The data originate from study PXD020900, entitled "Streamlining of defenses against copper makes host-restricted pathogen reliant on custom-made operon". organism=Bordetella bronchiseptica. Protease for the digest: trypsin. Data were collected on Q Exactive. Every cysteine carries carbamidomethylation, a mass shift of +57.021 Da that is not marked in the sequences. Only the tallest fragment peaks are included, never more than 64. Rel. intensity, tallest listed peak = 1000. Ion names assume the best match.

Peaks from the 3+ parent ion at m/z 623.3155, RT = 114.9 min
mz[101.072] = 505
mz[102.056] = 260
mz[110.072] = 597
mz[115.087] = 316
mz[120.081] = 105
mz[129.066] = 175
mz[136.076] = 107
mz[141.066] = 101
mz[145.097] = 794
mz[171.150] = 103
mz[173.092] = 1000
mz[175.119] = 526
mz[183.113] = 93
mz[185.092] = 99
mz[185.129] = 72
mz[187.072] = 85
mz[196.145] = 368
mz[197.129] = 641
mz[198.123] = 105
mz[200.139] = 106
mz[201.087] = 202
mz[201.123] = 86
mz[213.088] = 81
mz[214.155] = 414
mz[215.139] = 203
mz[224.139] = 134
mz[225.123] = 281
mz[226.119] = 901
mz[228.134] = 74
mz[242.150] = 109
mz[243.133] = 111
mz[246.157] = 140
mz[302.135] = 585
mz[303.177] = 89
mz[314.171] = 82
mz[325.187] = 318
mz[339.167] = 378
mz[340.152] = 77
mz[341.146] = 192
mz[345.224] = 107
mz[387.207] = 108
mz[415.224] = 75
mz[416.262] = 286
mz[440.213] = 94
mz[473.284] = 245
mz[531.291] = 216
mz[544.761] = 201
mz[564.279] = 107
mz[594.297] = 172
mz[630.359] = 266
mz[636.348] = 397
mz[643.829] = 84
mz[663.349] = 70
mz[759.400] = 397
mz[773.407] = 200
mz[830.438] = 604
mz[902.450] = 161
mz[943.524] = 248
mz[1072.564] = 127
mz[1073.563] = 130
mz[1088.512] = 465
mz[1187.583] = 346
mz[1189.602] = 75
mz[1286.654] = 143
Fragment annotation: a1 101.072 | Imm-E 102.056 | Imm-H 110.072 | Imm-Y 136.076 | y1 175.119 | a2 214.155 | b2-H2O 224.139 | b2-NH3 225.123 | b2 242.150 | y2 246.157 | PQV internal 325.187 | b3-H2O 339.167 | b3-NH3 340.152 | DPQ internal 341.146 | y3 345.224 | y6++ 387.207 | DPQV internal 440.213 | y4 473.284 | y9++ 544.761 | b5-H2O 564.279 | y10++ 594.297 | y5 636.348 | y11++ 643.829 | b6-H2O 663.349 | y6 773.407 | y7 902.450 | y9 1088.512 | y10 1187.583 | y11 1286.654
Interpretation: QLDPQVVGEEHYQVAR
How sure: 99%
Theoretical neutral mass: 1866.9224 Da; Precursor error: +1.2 ppm; Intensity explained: 44%; Bonds covered: 11 of 15; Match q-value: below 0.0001